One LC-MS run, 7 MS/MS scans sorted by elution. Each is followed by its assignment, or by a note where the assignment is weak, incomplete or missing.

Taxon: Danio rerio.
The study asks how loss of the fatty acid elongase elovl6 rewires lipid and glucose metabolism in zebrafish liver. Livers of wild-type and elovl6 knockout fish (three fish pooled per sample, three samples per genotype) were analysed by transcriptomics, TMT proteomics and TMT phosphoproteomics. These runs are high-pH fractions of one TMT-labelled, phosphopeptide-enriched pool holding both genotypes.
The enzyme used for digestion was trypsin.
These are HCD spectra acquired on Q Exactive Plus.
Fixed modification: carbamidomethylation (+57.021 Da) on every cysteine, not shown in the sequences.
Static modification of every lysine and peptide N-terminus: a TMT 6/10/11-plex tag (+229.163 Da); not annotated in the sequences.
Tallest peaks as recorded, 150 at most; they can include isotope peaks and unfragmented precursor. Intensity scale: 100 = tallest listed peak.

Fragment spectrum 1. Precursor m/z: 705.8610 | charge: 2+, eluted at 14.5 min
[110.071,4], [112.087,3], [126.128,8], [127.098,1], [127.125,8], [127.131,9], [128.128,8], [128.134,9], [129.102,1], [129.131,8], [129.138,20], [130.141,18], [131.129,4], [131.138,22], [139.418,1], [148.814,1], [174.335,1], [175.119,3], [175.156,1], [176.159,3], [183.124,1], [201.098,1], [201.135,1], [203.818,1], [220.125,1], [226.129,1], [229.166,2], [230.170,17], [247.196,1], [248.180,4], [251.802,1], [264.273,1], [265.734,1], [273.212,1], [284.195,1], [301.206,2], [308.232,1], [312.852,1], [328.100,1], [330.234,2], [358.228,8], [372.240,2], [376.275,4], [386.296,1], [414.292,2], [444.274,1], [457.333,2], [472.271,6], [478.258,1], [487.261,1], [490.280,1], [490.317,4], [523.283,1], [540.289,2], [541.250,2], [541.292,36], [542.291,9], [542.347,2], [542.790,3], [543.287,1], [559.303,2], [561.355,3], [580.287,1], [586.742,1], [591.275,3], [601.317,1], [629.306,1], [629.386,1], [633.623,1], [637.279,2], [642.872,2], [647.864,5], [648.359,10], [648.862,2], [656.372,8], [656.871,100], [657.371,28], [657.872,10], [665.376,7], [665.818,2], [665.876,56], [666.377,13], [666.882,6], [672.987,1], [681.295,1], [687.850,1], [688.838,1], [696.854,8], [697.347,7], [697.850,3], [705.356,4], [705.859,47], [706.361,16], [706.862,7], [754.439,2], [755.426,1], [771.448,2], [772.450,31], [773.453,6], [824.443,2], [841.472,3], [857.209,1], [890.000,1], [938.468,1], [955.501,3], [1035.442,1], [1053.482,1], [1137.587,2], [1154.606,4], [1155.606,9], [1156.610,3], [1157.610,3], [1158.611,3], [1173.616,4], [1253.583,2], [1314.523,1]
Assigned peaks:
| m/z | ion |
|---|---|
| 126.128 | reporter ion |
| 127.125 | reporter ion |
| 127.131 | reporter ion |
| 128.128 | reporter ion |
| 128.134 | reporter ion |
| 129.131 | reporter ion |
| 129.138 | reporter ion |
| 130.141 | reporter ion |
| 131.138 | reporter ion |
| 230.170 | whole tag |
| 330.234 | a1 |
| 358.228 | b1 |
| 376.275 | y1 |
| 444.274 | a2 |
| 472.271 | b2 |
| 478.258 | y7-H3PO4^2+ |
| 490.317 | y2 |
| 541.292 | b3-H3PO4 |
| 542.291 | b3-H3PO4 isotope |
| 561.355 | y3 |
| 656.871 | p-H3PO4^2+ |
| 657.371 | p-H3PO4^2+ isotope |
| 657.872 | p-H3PO4^2+ 2nd isotope |
| 696.854 | p-H2O^2+ |
| 705.859 | p^2+ |
| 706.361 | p^2+ isotope |
| 706.862 | p^2+ 2nd isotope |
| 755.426 | y5-NH3 |
| 772.450 | y5 |
| 773.453 | y5 isotope |
| 841.472 | y6-H3PO4 |
| 1035.442 | b7 |
| 1053.482 | y7 |
Top candidate: QNS(+79.97)PNANK (prob. 0.99)
Molecular formula: C50[13C]8H98N15[15N]2O21P; Explained intensity: 65%

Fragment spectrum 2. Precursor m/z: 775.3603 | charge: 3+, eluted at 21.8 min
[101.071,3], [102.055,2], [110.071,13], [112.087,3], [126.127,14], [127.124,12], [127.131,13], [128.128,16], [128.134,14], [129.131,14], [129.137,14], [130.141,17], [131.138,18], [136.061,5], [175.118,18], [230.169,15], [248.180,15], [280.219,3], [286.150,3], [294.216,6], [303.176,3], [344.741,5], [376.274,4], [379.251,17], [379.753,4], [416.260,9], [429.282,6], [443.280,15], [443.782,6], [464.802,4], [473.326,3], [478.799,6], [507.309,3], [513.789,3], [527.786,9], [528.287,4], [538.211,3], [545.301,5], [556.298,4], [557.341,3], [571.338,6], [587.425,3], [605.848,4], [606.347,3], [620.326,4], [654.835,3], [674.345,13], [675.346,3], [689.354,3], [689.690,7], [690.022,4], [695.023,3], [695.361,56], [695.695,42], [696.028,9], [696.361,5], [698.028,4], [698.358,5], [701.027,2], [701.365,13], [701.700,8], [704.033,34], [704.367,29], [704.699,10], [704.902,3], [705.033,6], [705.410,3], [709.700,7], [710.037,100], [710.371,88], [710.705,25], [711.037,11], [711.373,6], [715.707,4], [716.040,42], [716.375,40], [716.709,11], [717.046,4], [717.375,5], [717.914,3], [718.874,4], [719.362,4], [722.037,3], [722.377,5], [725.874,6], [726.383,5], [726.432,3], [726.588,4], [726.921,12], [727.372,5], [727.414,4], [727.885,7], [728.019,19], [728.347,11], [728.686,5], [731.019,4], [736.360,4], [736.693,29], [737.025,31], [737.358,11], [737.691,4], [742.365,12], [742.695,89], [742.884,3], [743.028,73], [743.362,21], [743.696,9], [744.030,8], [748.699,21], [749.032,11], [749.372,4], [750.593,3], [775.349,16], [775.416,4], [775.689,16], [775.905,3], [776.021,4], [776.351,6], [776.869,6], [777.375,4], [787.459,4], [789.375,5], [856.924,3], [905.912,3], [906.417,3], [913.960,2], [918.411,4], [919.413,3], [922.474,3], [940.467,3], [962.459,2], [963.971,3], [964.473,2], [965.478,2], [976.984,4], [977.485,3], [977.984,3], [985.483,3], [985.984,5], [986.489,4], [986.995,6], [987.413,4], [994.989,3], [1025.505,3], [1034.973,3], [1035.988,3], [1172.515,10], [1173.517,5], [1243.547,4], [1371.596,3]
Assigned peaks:
| m/z | ion |
|---|---|
| 101.071 | Imm-Q |
| 102.055 | Imm-E |
| 112.087 | Imm-R-NH3 |
| 126.127 | reporter ion |
| 127.124 | reporter ion |
| 127.131 | reporter ion |
| 128.128 | reporter ion |
| 128.134 | reporter ion |
| 129.131 | reporter ion |
| 129.137 | reporter ion |
| 130.141 | reporter ion |
| 131.138 | reporter ion |
| 175.118 | y1 |
| 230.169 | whole tag |
| 286.150 | y2-NH3 |
| 294.216 | b1^2+ |
| 303.176 | y2 |
| 344.741 | b2^2+ |
| 379.251 | b3-H3PO4^2+ |
| 379.753 | b3-H3PO4^2+ isotope |
| 416.260 | y3 |
| 443.280 | b4-H3PO4^2+ |
| 443.782 | b4-H3PO4^2+ isotope |
| 478.799 | b5-H3PO4^2+ |
| 507.309 | b6-H3PO4^2+ |
| 527.786 | b5^2+ |
| 528.287 | b5^2+ isotope |
| 545.301 | y4 |
| 556.298 | b6^2+ |
| 571.338 | b7-H3PO4^2+ |
| 587.425 | b1 |
| 620.326 | b7^2+ |
| 654.835 | b8-H3PO4^2+ |
| 674.345 | y5 |
| 675.346 | y5 isotope |
| 719.362 | b9-H3PO4^2+ |
| 742.695 | p-H3PO4^3+ |
| 743.028 | p-H3PO4^3+ isotope |
| 743.362 | p-H3PO4^3+ 2nd isotope |
| 743.696 | p-H3PO4^3+ 3rd isotope |
| 775.349 | p^3+ |
| 775.689 | p^3+ isotope |
| 776.021 | p^3+ 2nd isotope |
| 776.351 | p^3+ 3rd isotope |
| 789.375 | y6 |
| 905.912 | b12-H3PO4^2+ |
| 906.417 | b12-H3PO4^2+ isotope |
| 918.411 | y7 |
| 919.413 | y7 isotope |
| 962.459 | b13-H3PO4^2+ |
| 1172.515 | y10-H3PO4 |
| 1173.517 | y10-H3PO4 isotope |
| 1243.547 | y11-H3PO4 |
| 1371.596 | y12-H3PO4 |
Top candidate: KTS(+79.97)QAGQS(+79.97)EDEELQR (prob. 0.98)
Molecular formula: C83[13C]8H154N24[15N]2O40P2; Explained intensity: 37%

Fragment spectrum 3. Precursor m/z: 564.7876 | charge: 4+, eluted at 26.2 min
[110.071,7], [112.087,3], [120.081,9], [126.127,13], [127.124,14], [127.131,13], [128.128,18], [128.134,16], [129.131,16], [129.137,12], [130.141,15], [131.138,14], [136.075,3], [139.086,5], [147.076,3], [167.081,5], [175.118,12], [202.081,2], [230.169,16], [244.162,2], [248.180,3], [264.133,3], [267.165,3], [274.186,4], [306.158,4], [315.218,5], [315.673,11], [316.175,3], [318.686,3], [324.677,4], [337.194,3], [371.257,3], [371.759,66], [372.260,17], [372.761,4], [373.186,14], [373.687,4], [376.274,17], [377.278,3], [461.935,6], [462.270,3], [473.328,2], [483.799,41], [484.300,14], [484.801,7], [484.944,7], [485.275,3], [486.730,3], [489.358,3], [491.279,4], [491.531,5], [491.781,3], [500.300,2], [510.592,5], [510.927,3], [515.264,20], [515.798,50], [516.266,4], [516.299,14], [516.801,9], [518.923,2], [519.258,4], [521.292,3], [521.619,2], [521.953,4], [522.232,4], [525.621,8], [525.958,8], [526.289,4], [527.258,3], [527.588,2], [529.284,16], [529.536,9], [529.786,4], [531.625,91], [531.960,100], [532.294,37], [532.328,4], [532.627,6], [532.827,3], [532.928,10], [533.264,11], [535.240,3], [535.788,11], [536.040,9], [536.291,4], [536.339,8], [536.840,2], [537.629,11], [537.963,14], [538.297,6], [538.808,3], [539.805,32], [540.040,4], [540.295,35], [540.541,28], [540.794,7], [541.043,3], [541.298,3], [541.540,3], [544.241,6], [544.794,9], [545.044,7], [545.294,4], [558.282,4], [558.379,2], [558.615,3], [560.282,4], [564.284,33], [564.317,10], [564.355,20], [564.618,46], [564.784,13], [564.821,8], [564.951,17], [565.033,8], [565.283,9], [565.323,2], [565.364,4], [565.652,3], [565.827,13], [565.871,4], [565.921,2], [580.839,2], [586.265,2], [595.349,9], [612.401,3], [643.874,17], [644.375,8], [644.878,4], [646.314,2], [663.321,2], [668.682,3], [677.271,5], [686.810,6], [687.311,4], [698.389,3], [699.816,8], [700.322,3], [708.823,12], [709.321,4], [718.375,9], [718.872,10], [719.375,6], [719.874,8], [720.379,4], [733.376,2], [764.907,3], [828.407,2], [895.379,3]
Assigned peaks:
| m/z | ion |
|---|---|
| 112.087 | Imm-R-NH3 |
| 126.127 | reporter ion |
| 127.124 | reporter ion |
| 127.131 | reporter ion |
| 128.128 | reporter ion |
| 128.134 | reporter ion |
| 129.131 | reporter ion |
| 129.137 | reporter ion |
| 130.141 | reporter ion |
| 131.138 | reporter ion |
| 175.118 | y1 |
| 230.169 | whole tag |
| 315.218 | y3^2+ |
| 315.673 | b3^2+ |
| 316.175 | b3^2+ isotope |
| 371.759 | y4^2+ |
| 372.260 | y4^2+ isotope |
| 372.761 | y4^2+ 2nd isotope |
| 373.186 | b4^2+ |
| 373.687 | b4^2+ isotope |
| 486.730 | b7-H3PO4^2+ |
| 536.339 | y7^2+ |
| 536.840 | y7^2+ isotope |
| 540.295 | p-H3PO4^4+ |
| 540.541 | p-H3PO4^4+ isotope |
| 540.794 | p-H3PO4^4+ 2nd isotope |
| 541.043 | p-H3PO4^4+ 3rd isotope |
| 544.241 | b8-H3PO4^2+ |
| 560.282 | p-H2O^4+ |
| 564.784 | p^4+ |
| 565.033 | p^4+ isotope |
| 565.283 | p^4+ 2nd isotope |
| 612.401 | y3-NH3 |
| 708.823 | b11-H3PO4^2+ |
| 709.321 | b11-H3PO4^2+ isotope |
| 718.872 | y10-H2O^2+ |
| 719.375 | y10-H2O^2+ isotope |
| 719.874 | y10-H2O^2+ 2nd isotope |
| 720.379 | y10-H2O^2+ 3rd isotope |
| 764.907 | y12-H3PO4^2+ |
Top candidate: REDDGTS(+79.97)DTIDIPKR (prob. 0.70); else REDDGT(+79.97)SDTIDIPKR (prob. 0.25)

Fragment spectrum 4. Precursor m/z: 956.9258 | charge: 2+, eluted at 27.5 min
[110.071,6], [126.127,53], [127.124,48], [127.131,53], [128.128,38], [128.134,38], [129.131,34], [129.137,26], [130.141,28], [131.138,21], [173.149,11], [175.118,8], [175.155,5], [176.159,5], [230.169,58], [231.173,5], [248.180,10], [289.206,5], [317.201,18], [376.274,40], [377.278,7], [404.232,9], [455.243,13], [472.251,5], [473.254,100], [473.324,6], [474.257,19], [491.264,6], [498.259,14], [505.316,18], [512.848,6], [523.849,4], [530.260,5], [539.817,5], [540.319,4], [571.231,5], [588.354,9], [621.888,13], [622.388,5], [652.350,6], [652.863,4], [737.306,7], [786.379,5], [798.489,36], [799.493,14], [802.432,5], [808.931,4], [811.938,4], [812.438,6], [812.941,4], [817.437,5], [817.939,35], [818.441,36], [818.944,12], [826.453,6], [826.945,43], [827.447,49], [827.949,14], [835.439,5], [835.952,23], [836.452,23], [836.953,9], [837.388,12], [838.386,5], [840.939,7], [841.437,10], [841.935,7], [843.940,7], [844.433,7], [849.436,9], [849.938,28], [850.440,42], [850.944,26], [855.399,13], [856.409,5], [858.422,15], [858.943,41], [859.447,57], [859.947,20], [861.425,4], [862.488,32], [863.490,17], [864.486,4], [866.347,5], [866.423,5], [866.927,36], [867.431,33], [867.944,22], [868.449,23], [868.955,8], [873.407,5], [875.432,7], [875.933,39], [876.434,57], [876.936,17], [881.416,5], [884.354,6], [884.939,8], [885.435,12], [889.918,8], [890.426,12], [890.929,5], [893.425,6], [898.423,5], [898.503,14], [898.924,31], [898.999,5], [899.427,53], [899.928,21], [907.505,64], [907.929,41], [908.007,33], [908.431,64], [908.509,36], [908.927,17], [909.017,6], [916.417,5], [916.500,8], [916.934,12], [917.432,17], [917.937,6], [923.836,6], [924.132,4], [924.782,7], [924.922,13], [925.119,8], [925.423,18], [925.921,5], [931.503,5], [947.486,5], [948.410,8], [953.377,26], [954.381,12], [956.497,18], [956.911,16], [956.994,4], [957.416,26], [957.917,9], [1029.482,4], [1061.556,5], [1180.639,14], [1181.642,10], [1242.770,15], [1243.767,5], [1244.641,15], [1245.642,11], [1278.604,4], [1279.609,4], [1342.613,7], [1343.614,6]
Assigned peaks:
| m/z | ion |
|---|---|
| 126.127 | reporter ion |
| 127.124 | reporter ion |
| 127.131 | reporter ion |
| 128.128 | reporter ion |
| 128.134 | reporter ion |
| 129.131 | reporter ion |
| 129.137 | reporter ion |
| 130.141 | reporter ion |
| 131.138 | reporter ion |
| 230.169 | whole tag |
| 231.173 | whole tag isotope |
| 289.206 | a1 |
| 317.201 | b1 |
| 376.274 | y1 |
| 377.278 | y1 isotope |
| 404.232 | b2 |
| 473.254 | b3-H3PO4 |
| 474.257 | b3-H3PO4 isotope |
| 505.316 | y2 |
| 571.231 | b3 |
| 588.354 | y3-CH4SO |
| 652.350 | y3 |
| 737.306 | b5-H2O |
| 786.379 | b6-H3PO4 |
| 798.489 | y5-CH4SO |
| 799.493 | y5-CH4SO isotope |
| 862.488 | y5 |
| 863.490 | y5 isotope |
| 864.486 | y5 2nd isotope |
| 866.347 | b6-H2O |
| 884.354 | b6 |
| 907.929 | p-H3PO4^2+ |
| 908.431 | p-H3PO4^2+ isotope |
| 908.927 | p-H3PO4^2+ 2nd isotope |
| 924.922 | p-CH4SO^2+ |
| 925.423 | p-CH4SO^2+ isotope |
| 925.921 | p-CH4SO^2+ 2nd isotope |
| 931.503 | y6-H3PO4 |
| 948.410 | p-NH3^2+ |
| 953.377 | b7-H3PO4 |
| 954.381 | b7-H3PO4 isotope |
| 1029.482 | y6 |
| 1244.641 | y9-H3PO4 |
| 1245.642 | y9-H3PO4 isotope |
| 1278.604 | y9-CH4SO |
| 1279.609 | y9-CH4SO isotope |
| 1342.613 | y9 |
| 1343.614 | y9 isotope |
Top candidate: SSS(+79.97)PSES(+79.97)PLM(+15.99)EK (prob. 0.98)
Molecular formula: C68[13C]8H129N15[15N]2O33P2S; Explained intensity: 40%

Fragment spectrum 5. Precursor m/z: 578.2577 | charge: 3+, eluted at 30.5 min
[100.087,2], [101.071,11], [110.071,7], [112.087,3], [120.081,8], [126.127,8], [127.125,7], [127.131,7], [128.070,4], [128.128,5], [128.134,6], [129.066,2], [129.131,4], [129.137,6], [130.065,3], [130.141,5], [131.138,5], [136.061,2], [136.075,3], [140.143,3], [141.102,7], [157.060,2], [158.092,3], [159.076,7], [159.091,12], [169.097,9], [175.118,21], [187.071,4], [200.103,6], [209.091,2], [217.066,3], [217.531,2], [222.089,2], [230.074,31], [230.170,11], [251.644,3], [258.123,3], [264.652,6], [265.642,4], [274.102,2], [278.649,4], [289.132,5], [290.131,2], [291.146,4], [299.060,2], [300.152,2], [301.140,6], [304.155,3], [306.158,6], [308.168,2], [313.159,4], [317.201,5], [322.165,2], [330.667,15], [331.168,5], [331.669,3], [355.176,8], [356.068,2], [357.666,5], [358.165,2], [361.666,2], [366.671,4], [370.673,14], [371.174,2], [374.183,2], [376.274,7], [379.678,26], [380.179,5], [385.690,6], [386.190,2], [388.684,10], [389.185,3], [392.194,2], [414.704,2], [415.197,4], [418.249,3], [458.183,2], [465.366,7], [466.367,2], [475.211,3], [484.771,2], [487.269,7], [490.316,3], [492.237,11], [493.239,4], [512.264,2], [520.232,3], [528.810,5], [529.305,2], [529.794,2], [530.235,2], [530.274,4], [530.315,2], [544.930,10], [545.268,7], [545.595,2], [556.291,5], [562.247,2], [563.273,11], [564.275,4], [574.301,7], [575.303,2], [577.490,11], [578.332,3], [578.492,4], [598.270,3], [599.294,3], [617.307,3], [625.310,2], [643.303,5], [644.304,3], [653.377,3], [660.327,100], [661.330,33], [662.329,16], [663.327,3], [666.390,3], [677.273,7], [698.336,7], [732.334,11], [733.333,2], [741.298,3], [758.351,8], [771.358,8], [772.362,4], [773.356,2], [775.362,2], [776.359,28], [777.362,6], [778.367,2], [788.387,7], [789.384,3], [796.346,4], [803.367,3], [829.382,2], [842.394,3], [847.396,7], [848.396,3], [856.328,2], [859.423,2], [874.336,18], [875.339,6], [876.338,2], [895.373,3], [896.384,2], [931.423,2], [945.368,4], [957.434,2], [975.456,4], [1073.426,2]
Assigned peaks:
| m/z | ion |
|---|---|
| 101.071 | Imm-Q |
| 112.087 | Imm-R-NH3 |
| 126.127 | reporter ion |
| 127.125 | reporter ion |
| 127.131 | reporter ion |
| 128.128 | reporter ion |
| 128.134 | reporter ion |
| 129.131 | reporter ion |
| 129.137 | reporter ion |
| 130.141 | reporter ion |
| 131.138 | reporter ion |
| 141.102 | int(PA-CO) |
| 158.092 | y1-NH3 |
| 159.076 | int(DA-CO) |
| 159.091 | Imm-W |
| 169.097 | int(PA) |
| 175.118 | y1 |
| 187.071 | int(DA) |
| 200.103 | int(AQ) |
| 230.170 | whole tag |
| 258.123 | int(AW) |
| 274.102 | int(SDA) |
| 289.132 | y2-NH3 |
| 306.158 | y2 |
| 317.201 | b1 |
| 330.667 | y5^2+ |
| 331.168 | y5^2+ isotope |
| 331.669 | y5^2+ 2nd isotope |
| 355.176 | int(PAW) |
| 418.249 | b2 |
| 475.211 | y3-NH3 |
| 487.269 | b3-H3PO4 |
| 492.237 | y3 |
| 493.239 | y3 isotope |
| 545.595 | p-H3PO4^3+ |
| 563.273 | y4 |
| 564.275 | y4 isotope |
| 574.301 | b4-H3PO4 |
| 575.303 | b4-H3PO4 isotope |
| 643.303 | y5-NH3 |
| 644.304 | y5-NH3 isotope |
| 660.327 | y5 |
| 661.330 | y5 isotope |
| 662.329 | y5 2nd isotope |
| 663.327 | y5 3rd isotope |
| 741.298 | b5-H2O |
| 771.358 | y6-NH3 |
| 772.362 | y6-NH3 isotope |
| 776.359 | b6-H3PO4 |
| 777.362 | b6-H3PO4 isotope |
| 778.367 | b6-H3PO4 2nd isotope |
| 788.387 | y6 |
| 789.384 | y6 isotope |
| 842.394 | y7-NH3 |
| 847.396 | b7-H3PO4 |
| 848.396 | b7-H3PO4 isotope |
| 856.328 | b6-H2O |
| 859.423 | y7 |
| 874.336 | b6 |
| 875.339 | b6 isotope |
| 876.338 | b6 2nd isotope |
| 945.368 | b7 |
| 975.456 | b8-H3PO4 |
| 1073.426 | b8 |
Top candidate: STS(+79.97)SSDAQPAWMR (prob. 0.70); else STSS(+79.97)SDAQPAWMR (prob. 0.15); else STSSS(+79.97)DAQPAWMR (prob. 0.10)

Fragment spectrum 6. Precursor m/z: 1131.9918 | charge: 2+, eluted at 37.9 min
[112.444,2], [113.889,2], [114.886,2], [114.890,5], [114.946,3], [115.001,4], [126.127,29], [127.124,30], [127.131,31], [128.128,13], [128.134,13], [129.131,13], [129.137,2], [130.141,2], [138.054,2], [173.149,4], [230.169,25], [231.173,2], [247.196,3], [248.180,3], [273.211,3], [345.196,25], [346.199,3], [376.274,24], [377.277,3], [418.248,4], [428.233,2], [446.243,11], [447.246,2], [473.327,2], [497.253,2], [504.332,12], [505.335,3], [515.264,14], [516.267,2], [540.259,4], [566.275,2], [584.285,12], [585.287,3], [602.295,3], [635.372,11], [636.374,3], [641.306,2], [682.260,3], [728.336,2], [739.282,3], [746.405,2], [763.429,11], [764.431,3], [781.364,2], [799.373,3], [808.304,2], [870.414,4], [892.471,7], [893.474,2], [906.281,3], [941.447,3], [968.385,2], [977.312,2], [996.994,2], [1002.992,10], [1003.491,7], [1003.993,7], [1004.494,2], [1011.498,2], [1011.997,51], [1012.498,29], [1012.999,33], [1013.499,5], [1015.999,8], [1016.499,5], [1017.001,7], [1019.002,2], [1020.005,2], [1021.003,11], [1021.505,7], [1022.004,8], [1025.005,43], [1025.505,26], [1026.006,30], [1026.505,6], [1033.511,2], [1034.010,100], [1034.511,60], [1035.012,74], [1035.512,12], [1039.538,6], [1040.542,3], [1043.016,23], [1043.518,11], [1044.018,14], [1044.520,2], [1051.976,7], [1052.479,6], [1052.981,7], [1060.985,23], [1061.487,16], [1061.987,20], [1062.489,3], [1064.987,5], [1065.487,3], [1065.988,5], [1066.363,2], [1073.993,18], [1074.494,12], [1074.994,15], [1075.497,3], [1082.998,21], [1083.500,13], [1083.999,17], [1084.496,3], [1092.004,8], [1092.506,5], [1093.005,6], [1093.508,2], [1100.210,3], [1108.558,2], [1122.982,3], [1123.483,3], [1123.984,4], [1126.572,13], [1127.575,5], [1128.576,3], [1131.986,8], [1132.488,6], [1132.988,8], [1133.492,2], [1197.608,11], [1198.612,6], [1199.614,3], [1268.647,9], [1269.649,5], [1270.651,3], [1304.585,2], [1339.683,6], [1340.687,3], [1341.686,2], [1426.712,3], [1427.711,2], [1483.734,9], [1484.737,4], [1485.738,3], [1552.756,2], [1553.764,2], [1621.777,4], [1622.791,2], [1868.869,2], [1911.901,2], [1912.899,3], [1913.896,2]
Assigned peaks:
| m/z | ion |
|---|---|
| 126.127 | reporter ion |
| 127.124 | reporter ion |
| 127.131 | reporter ion |
| 128.128 | reporter ion |
| 128.134 | reporter ion |
| 129.131 | reporter ion |
| 129.137 | reporter ion |
| 130.141 | reporter ion |
| 230.169 | whole tag |
| 231.173 | whole tag isotope |
| 345.196 | b1 |
| 346.199 | b1 isotope |
| 376.274 | y1 |
| 377.277 | y1 isotope |
| 418.248 | a2 |
| 428.233 | b2-H2O |
| 446.243 | b2 |
| 447.246 | b2 isotope |
| 504.332 | y2 |
| 505.335 | y2 isotope |
| 515.264 | b3-H3PO4 |
| 516.267 | b3-H3PO4 isotope |
| 635.372 | y3 |
| 636.374 | y3 isotope |
| 682.260 | b4-H3PO4 |
| 739.282 | b5-H3PO4 |
| 746.405 | y4-NH3 |
| 763.429 | y4 |
| 764.431 | y4 isotope |
| 892.471 | y5 |
| 893.474 | y5 isotope |
| 906.281 | b6-H2O |
| 968.385 | b8-H3PO4 |
| 977.312 | b7-H2O |
| 1039.538 | y6 |
| 1040.542 | y6 isotope |
| 1066.363 | b8 |
| 1082.998 | p-H3PO4^2+ |
| 1083.500 | p-H3PO4^2+ isotope |
| 1083.999 | p-H3PO4^2+ 2nd isotope |
| 1084.496 | p-H3PO4^2+ 3rd isotope |
| 1108.558 | y7-H2O |
| 1122.982 | p-H2O^2+ |
| 1123.483 | p-H2O^2+ isotope |
| 1123.984 | p-H2O^2+ 2nd isotope |
| 1126.572 | y7 |
| 1127.575 | y7 isotope |
| 1128.576 | y7 2nd isotope |
| 1131.986 | p^2+ |
| 1132.488 | p^2+ isotope |
| 1132.988 | p^2+ 2nd isotope |
| 1133.492 | p^2+ 3rd isotope |
| 1197.608 | y8 |
| 1198.612 | y8 isotope |
| 1199.614 | y8 2nd isotope |
| 1268.647 | y9 |
| 1269.649 | y9 isotope |
| 1270.651 | y9 2nd isotope |
| 1339.683 | y10 |
| 1340.687 | y10 isotope |
| 1341.686 | y10 2nd isotope |
| 1426.712 | y11 |
| 1427.711 | y11 isotope |
| 1483.734 | y12 |
| 1484.737 | y12 isotope |
| 1485.738 | y12 2nd isotope |
| 1552.756 | y13-H3PO4 |
| 1553.764 | y13-H3PO4 isotope |
Top candidate: DTS(+79.97)S(+79.97)GSAAASFEQMQK (prob. 0.98)
Molecular formula: C82[13C]8H147N21[15N]2O38P2S; Explained intensity: 37%

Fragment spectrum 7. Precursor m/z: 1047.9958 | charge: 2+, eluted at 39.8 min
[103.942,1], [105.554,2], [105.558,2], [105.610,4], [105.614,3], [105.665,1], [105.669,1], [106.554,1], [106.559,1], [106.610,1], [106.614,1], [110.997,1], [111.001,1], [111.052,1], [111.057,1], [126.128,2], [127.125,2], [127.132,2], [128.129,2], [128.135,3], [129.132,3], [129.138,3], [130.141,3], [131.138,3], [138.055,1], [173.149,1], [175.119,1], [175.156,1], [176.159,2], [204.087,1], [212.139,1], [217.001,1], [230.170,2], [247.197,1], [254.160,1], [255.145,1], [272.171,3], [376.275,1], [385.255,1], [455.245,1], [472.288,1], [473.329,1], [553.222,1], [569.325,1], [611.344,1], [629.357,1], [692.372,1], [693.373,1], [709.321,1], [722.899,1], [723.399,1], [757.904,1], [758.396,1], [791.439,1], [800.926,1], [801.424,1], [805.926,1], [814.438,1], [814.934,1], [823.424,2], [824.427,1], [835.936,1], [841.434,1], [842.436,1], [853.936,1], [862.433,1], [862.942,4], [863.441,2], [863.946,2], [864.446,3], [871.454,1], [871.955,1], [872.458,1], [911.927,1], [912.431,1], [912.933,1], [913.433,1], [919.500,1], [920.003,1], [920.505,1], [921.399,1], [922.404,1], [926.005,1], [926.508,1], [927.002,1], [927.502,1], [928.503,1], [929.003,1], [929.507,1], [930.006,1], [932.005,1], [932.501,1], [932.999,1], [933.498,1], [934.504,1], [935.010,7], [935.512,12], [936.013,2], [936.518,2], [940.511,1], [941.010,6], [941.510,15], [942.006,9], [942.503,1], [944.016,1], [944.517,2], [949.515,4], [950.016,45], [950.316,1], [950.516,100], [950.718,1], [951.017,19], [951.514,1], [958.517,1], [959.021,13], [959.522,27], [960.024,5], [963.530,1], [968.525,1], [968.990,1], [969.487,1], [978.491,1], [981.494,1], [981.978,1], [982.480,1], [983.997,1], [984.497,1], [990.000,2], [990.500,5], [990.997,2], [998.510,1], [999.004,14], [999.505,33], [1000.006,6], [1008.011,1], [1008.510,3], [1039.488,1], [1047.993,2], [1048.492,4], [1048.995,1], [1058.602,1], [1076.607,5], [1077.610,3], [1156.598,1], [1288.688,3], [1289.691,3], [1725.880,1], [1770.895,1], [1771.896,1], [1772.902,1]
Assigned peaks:
| m/z | ion |
|---|---|
| 126.128 | reporter ion |
| 127.125 | reporter ion |
| 127.132 | reporter ion |
| 128.129 | reporter ion |
| 128.135 | reporter ion |
| 129.132 | reporter ion |
| 129.138 | reporter ion |
| 130.141 | reporter ion |
| 131.138 | reporter ion |
| 175.119 | y1 |
| 230.170 | whole tag |
| 254.160 | y2-H2O |
| 255.145 | y2-NH3 |
| 272.171 | y2 |
| 385.255 | y3 |
| 472.288 | y4 |
| 553.222 | b3-H3PO4 |
| 692.372 | y6 |
| 693.373 | y6 isotope |
| 709.321 | b4-H3PO4 |
| 722.899 | y13^2+ |
| 723.399 | y13^2+ isotope |
| 757.904 | y14-NH3^2+ |
| 791.439 | y7 |
| 800.926 | y15-H3PO4^2+ |
| 801.424 | y15-H3PO4^2+ isotope |
| 921.399 | b6-H3PO4 |
| 922.404 | b6-H3PO4 isotope |
| 963.530 | y9 |
| 999.004 | p-H3PO4^2+ |
| 999.505 | p-H3PO4^2+ isotope |
| 1000.006 | p-H3PO4^2+ 2nd isotope |
| 1039.488 | p-NH3^2+ |
| 1047.993 | p^2+ |
| 1048.492 | p^2+ isotope |
| 1048.995 | p^2+ 2nd isotope |
| 1058.602 | y10-H2O |
| 1076.607 | y10 |
| 1077.610 | y10 isotope |
| 1288.688 | y12 |
| 1289.691 | y12 isotope |
Top candidate: S(+79.97)S(+79.97)SRPDLTAVGYSLPR (prob. 0.35); else S(+79.97)SS(+79.97)RPDLTAVGYSLPR (prob. 0.35); else SS(+79.97)S(+79.97)RPDLTAVGYSLPR (prob. 0.15)